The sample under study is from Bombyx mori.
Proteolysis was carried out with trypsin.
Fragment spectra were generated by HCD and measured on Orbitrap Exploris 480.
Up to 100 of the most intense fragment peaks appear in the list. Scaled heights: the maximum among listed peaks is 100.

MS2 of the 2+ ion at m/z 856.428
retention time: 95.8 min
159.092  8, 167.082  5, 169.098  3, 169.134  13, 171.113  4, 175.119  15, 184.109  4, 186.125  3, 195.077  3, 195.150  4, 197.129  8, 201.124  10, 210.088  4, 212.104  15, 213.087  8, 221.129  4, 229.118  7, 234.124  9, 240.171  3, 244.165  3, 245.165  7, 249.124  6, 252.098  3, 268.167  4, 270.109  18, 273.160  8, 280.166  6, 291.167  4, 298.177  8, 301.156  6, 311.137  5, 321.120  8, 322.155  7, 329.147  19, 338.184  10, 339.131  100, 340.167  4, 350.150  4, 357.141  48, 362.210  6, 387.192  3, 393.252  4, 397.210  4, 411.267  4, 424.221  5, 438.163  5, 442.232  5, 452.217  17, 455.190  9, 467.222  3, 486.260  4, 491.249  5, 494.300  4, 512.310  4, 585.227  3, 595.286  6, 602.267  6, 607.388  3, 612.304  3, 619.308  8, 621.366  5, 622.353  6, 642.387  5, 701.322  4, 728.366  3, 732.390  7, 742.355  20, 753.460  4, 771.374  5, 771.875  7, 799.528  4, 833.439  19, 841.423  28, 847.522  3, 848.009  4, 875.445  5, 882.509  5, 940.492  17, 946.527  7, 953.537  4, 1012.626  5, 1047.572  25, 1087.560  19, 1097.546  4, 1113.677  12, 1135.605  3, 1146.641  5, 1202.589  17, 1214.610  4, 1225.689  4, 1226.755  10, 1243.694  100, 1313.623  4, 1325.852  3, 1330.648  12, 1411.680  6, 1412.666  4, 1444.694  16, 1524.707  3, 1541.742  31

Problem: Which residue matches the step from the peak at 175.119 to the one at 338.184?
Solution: A gap of 163.065 fits tyrosine (Y), residue mass 163.063.

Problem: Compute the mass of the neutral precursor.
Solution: It is 1710.841 Da, since (m/z − 1.00728) × 2 gives that value.

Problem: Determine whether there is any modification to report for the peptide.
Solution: Yes, the following: carbamidomethylation on the N-terminus.

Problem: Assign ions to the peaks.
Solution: 175.119: y1; 338.184: y2; 467.222: y3; 595.286: y4; 742.355: y5; 841.423: y6; 940.492: y7; 1087.560: y8; 1202.589: y9; 1330.648: y10; 1444.694: y11; 1541.742: y12; 771.374: y12²⁺; 171.113: b1; 268.167: b2; 1313.623: y10-NH3; 1524.707: y12-NH3; 240.171: a2; 455.190: int PNQD; 771.875: y12²⁺ isotope

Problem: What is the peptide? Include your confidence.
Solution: {"(+57.02)-IPNQDFVVFQEYR": "90%"}